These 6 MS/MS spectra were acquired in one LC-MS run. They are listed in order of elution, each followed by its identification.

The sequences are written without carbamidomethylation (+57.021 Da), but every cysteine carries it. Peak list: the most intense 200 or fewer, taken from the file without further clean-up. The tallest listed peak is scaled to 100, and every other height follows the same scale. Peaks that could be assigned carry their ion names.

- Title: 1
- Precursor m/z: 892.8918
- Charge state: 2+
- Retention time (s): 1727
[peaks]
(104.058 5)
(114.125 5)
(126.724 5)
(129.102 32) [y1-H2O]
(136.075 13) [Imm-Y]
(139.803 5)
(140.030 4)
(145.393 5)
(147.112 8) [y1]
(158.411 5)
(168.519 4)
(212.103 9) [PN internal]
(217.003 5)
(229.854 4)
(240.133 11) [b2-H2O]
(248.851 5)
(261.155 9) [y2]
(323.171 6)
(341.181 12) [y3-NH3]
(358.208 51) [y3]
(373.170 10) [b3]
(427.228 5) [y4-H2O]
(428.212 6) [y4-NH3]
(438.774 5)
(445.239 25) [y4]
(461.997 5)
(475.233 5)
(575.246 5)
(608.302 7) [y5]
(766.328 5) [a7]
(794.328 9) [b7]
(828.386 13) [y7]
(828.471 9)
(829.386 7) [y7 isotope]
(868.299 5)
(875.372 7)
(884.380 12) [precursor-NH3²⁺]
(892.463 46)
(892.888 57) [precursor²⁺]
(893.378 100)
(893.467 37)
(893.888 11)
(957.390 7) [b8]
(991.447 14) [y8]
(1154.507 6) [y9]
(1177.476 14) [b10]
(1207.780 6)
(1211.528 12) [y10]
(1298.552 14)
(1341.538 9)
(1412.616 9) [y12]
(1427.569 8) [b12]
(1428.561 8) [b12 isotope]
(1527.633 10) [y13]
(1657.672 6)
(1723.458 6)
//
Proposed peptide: KEDNSGYYGYYSPNK 99%

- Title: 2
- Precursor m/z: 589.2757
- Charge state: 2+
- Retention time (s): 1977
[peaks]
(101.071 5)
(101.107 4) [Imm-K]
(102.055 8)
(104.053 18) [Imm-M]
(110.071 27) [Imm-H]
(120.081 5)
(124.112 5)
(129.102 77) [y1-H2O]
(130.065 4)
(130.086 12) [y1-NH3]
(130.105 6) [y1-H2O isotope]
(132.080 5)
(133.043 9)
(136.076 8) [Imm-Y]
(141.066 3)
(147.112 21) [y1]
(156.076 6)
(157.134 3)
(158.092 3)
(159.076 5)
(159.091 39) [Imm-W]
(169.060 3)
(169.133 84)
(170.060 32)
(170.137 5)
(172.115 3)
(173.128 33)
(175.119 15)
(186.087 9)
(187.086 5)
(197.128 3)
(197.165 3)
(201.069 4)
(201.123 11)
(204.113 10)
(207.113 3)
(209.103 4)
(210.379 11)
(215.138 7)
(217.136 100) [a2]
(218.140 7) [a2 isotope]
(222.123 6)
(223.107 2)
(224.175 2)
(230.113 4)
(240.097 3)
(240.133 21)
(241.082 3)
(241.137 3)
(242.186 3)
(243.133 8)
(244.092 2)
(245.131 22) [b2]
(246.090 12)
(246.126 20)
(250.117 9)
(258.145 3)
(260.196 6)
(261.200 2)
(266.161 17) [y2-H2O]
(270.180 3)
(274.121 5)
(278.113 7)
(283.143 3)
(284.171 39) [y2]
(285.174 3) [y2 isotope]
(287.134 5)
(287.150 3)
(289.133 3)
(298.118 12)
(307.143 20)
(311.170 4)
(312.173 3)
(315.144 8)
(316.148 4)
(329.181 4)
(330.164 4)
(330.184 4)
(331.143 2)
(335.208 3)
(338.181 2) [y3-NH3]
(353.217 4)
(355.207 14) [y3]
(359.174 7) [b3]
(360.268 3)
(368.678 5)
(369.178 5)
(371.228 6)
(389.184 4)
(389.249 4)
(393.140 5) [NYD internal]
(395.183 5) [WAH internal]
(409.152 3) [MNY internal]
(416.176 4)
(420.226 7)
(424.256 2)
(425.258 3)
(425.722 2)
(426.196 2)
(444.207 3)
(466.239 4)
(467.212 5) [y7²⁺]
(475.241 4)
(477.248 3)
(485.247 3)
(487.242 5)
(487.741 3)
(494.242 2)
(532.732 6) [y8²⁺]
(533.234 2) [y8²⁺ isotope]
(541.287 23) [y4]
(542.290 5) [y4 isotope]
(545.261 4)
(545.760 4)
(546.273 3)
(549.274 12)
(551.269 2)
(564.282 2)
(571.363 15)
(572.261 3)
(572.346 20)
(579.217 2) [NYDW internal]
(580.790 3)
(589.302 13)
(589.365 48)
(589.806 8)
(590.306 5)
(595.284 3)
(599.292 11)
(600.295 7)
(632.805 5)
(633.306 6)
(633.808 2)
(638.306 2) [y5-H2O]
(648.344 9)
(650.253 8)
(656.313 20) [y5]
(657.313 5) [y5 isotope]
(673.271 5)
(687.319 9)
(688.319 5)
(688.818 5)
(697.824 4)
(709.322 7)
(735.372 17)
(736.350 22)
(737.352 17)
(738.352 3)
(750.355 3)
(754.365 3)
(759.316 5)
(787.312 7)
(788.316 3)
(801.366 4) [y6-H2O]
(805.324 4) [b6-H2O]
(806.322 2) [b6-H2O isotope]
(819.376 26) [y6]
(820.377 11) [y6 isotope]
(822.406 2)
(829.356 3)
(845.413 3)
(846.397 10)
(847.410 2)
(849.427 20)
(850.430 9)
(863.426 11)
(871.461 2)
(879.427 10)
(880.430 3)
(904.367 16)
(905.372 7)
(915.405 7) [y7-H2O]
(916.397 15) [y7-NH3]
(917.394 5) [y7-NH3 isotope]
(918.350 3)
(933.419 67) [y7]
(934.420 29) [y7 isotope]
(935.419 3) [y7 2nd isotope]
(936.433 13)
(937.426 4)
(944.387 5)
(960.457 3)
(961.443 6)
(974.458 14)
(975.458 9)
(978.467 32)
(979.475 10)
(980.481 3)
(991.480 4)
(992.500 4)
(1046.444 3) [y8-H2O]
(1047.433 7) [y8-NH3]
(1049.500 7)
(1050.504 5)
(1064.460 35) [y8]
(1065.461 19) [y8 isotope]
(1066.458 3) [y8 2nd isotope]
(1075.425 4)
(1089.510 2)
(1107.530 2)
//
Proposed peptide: IMNYDWAHK 99%

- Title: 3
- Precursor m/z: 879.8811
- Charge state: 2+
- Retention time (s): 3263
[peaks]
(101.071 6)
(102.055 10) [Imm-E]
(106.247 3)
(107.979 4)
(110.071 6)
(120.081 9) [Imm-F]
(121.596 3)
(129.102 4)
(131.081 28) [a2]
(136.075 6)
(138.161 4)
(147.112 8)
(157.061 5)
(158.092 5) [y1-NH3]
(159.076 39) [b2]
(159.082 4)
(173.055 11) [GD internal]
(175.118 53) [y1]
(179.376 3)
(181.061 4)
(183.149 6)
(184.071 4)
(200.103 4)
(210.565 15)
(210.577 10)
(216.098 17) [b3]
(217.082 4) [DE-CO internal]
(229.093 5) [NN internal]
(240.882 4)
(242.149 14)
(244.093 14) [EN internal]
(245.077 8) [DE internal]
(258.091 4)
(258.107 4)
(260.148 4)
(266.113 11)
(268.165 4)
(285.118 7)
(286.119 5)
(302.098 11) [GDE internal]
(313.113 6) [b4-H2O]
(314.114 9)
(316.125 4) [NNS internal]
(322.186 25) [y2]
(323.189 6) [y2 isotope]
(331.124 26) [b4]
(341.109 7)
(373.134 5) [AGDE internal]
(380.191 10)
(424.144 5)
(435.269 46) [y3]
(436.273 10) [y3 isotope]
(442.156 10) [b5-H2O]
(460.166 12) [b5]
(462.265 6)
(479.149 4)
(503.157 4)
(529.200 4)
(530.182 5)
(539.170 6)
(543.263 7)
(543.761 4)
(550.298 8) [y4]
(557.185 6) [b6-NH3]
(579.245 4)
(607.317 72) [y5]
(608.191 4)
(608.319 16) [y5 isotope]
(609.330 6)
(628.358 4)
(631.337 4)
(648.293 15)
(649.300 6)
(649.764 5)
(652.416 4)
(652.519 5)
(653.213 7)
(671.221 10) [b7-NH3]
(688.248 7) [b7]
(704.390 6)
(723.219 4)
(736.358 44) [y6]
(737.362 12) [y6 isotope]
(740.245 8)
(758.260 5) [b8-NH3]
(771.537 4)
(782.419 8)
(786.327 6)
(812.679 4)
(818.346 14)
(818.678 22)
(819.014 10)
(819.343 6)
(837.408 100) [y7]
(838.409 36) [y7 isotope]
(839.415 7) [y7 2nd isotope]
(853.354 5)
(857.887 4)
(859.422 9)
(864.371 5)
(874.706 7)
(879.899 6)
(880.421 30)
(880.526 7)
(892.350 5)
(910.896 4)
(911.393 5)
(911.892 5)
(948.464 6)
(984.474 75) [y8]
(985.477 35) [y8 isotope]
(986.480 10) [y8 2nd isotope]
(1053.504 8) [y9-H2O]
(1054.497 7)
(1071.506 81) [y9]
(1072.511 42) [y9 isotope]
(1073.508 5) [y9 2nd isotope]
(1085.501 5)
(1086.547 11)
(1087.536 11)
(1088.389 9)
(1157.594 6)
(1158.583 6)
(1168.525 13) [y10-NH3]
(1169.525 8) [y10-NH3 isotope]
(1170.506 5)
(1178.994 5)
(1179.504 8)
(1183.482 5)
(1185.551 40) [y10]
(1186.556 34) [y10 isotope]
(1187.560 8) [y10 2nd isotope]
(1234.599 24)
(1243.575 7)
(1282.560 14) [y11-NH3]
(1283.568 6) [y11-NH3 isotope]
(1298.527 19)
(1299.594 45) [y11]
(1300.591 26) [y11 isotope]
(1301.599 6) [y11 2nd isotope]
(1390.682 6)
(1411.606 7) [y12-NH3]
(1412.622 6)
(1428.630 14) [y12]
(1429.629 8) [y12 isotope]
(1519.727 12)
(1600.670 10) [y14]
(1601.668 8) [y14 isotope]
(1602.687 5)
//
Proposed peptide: SAGDENNSFTEGDLFR 99%

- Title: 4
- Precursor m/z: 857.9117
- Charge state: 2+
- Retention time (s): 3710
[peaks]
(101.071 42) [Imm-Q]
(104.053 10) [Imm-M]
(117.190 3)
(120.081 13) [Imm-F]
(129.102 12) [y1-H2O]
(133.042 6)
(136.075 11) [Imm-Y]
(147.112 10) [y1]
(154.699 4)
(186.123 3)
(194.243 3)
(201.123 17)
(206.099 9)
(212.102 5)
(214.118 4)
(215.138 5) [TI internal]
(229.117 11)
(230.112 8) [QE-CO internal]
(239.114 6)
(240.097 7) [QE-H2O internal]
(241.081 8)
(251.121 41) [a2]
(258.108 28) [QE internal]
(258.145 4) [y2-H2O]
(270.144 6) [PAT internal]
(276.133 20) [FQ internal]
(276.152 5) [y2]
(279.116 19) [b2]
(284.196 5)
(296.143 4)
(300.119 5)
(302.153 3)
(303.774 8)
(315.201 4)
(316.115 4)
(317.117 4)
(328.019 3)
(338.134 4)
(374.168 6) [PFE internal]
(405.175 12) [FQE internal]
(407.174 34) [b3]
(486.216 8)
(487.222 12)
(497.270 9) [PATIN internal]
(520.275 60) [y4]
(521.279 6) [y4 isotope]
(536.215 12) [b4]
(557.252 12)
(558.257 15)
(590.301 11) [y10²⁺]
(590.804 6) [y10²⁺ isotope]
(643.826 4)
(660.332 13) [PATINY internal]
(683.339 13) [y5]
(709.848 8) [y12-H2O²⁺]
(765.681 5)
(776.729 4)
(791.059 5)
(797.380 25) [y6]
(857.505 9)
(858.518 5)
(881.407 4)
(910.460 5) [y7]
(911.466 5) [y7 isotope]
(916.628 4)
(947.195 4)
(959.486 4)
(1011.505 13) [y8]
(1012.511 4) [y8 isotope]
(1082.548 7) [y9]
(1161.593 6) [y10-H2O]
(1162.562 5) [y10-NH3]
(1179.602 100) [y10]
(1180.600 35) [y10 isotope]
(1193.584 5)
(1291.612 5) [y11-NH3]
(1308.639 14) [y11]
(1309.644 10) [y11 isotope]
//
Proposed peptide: MFQEPATINYPFEK 99%

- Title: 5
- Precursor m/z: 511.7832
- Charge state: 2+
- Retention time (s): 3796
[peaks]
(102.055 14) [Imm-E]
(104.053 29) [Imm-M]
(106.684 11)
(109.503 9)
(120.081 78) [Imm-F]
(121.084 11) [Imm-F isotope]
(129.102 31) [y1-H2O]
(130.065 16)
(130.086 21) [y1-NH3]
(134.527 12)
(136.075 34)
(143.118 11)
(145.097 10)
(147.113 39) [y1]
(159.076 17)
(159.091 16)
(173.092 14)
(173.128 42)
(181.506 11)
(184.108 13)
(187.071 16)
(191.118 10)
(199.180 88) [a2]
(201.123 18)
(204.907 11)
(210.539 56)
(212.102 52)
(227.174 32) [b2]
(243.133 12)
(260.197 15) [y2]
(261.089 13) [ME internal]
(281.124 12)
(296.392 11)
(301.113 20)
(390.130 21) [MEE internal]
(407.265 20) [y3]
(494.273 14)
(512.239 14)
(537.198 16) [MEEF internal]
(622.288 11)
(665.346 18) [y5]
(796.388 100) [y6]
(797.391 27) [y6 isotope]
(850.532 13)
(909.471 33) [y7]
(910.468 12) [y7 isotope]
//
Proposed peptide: ILMEEFLK 99%

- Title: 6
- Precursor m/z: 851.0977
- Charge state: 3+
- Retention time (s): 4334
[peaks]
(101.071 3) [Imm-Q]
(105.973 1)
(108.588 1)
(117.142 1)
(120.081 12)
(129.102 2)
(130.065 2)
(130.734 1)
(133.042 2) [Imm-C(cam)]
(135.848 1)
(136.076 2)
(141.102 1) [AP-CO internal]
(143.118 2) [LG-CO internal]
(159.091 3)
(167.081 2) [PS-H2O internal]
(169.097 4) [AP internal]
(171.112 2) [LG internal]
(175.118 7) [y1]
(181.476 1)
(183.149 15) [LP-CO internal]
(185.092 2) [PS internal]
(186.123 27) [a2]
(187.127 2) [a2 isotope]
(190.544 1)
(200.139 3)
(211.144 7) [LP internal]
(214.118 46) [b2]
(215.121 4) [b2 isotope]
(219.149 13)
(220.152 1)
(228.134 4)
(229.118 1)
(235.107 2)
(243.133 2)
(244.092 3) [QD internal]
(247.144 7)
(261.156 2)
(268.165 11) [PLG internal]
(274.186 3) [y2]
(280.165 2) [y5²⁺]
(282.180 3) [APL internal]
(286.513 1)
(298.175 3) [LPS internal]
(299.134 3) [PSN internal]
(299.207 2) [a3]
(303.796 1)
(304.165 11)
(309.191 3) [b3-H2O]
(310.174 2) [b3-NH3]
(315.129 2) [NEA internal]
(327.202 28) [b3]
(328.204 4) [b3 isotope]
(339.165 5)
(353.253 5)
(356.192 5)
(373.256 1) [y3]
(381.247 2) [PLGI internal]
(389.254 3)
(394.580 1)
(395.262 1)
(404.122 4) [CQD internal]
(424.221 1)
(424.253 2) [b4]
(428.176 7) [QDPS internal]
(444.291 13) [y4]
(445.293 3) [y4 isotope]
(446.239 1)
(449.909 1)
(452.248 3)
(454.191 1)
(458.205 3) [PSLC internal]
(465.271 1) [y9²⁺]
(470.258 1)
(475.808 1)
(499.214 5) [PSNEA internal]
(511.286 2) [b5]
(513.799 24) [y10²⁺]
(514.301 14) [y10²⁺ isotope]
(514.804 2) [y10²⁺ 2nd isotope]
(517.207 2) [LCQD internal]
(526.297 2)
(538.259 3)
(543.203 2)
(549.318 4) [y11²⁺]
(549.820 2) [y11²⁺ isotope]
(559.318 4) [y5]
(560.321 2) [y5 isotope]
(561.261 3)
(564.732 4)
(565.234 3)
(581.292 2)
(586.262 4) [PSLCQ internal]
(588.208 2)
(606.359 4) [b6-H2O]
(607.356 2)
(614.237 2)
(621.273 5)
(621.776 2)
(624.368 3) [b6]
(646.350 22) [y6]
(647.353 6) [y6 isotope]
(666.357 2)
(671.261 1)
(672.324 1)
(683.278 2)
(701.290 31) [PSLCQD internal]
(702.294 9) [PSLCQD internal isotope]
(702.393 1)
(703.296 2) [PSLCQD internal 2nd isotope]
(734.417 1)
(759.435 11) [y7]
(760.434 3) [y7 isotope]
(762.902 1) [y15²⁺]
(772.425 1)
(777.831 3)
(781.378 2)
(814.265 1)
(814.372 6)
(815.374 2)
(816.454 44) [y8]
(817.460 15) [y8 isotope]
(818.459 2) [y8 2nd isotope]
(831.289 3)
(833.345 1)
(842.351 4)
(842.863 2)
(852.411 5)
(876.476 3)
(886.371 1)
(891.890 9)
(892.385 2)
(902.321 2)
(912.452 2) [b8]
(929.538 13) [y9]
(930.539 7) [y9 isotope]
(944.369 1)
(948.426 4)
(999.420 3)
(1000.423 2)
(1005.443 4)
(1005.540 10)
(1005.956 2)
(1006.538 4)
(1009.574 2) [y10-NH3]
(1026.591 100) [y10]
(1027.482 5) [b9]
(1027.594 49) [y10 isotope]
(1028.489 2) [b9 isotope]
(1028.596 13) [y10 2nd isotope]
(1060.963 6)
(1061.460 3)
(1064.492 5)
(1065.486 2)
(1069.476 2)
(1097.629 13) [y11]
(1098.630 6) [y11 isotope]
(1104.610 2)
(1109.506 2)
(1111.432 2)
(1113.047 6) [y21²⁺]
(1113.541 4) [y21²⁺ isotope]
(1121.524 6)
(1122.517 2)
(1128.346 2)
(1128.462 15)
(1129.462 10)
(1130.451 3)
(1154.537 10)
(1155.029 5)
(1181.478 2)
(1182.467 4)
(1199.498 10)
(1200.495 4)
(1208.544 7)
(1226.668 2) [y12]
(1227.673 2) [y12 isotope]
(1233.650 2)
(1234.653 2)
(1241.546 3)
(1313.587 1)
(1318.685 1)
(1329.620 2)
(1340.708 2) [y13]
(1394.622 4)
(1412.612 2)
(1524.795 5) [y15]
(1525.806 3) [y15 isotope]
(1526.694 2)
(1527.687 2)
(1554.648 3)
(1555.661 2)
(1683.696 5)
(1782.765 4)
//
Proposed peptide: NVLPSLCQDPSNEAPLGISDAVVR 99%

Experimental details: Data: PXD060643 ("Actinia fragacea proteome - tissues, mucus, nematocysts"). Origin (species): Actinia fragacea. Conditions of this sample: material: nematocysts; extract: SDT buffer protein extract, trypsin digest. The digesting enzyme was trypsin. Instrument: Q Exactive HF.